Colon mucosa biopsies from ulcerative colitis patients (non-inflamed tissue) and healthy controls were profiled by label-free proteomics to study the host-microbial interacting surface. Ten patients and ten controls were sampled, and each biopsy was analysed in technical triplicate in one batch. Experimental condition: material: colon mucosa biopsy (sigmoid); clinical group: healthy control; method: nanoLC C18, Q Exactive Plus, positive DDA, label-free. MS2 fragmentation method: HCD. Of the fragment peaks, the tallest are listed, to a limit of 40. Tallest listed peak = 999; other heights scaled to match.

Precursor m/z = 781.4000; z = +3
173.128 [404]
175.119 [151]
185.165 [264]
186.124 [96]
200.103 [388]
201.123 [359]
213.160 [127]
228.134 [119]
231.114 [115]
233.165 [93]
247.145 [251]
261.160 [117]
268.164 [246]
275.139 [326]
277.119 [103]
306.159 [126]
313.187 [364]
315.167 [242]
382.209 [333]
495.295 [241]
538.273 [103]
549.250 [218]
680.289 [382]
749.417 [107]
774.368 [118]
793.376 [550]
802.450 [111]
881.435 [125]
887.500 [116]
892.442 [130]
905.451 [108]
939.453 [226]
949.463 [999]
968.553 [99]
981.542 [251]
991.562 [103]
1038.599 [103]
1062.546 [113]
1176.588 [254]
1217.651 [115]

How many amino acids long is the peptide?
It contains 22 residues.

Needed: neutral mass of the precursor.
From (m/z − 1.00728) × 3 we get 2341.178 Da.

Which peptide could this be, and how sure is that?
TVNVEVDAAPGLNLGVIMNEMR
P(correct): 99%
Could also be: none found

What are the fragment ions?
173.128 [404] [a2]
175.119 [151] [y1]
185.165 [264] [int. VI-CO]
186.124 [96] [none]
200.103 [388] [none]
201.123 [359] [b2]
213.160 [127] [int. VI]
228.134 [119] [int. LN]
231.114 [115] [none]
233.165 [93] [none]
247.145 [251] [none]
261.160 [117] [none]
268.164 [246] [int. PGL]
275.139 [326] [none]
277.119 [103] [none]
306.159 [126] [y2]
313.187 [364] [int. VNV]
315.167 [242] [b3]
382.209 [333] [int. PGLN]
495.295 [241] [int. PGLNL]
538.273 [103] [none]
549.250 [218] [y4]
680.289 [382] [y5]
749.417 [107] [none]
774.368 [118] [none]
793.376 [550] [y6]
802.450 [111] [none]
881.435 [125] [b9-H2O]
887.500 [116] [none]
892.442 [130] [y7]
905.451 [108] [none]
939.453 [226] [none]
949.463 [999] [y8]
968.553 [99] [none]
981.542 [251] [none]
991.562 [103] [none]
1038.599 [103] [none]
1062.546 [113] [y9]
1176.588 [254] [y10]
1217.651 [115] [none]

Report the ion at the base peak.
The ion observed at m/z 949.463 is y8. It represents the last 8 residues (GVIMNEMR), charge 1+.